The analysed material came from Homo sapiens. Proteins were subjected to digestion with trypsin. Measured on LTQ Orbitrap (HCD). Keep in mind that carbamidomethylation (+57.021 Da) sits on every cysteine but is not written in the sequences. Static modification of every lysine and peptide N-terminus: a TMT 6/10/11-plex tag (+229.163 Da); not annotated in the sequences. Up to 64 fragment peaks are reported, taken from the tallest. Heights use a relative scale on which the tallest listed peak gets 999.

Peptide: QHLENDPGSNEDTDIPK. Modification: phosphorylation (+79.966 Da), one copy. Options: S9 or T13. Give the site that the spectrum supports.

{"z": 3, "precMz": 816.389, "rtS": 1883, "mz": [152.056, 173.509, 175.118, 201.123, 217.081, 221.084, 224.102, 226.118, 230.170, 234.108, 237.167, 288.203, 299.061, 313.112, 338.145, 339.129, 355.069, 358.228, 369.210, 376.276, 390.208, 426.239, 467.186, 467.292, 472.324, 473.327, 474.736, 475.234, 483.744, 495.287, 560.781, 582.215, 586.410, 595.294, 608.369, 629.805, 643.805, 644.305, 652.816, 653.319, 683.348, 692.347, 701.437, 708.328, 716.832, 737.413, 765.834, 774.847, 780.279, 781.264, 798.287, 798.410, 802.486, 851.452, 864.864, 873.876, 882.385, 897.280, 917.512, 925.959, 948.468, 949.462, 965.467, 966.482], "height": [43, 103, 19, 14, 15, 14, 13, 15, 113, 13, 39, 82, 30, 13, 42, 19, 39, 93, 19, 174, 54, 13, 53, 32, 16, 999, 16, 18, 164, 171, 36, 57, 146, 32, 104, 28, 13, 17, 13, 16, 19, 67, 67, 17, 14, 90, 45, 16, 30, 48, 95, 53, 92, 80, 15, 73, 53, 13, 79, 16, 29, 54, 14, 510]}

The signal assigned to y5 at 802.486 and y6 at 917.512 is compatible with S9 and not with T13. The modification resides on S9; written in full, QHLENDPGS(ph)NEDTDIPK.

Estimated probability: 99%
Fragment matches: 376.276 y1, 473.327 y2, 237.167 y2++, 586.410 y3, 701.437 y4, 802.486 y5, 917.512 y6, 358.228 b1, 495.287 b2, 608.369 b3, 737.413 b4, 369.210 b4++, 851.452 b5, 966.482 b6, 483.744 b6++, 560.781 b8++, 692.347 y11-H3PO4++, 948.468 b6-H2O, 949.462 b6-NH3, 474.736 b6-H2O++, 475.234 b6-NH3++, 595.294 b9-H3PO4++, 716.832 b11-H3PO4++, 882.385 b14-H3PO4++, 467.292 a2, 217.081 int DT, 230.170 whole tag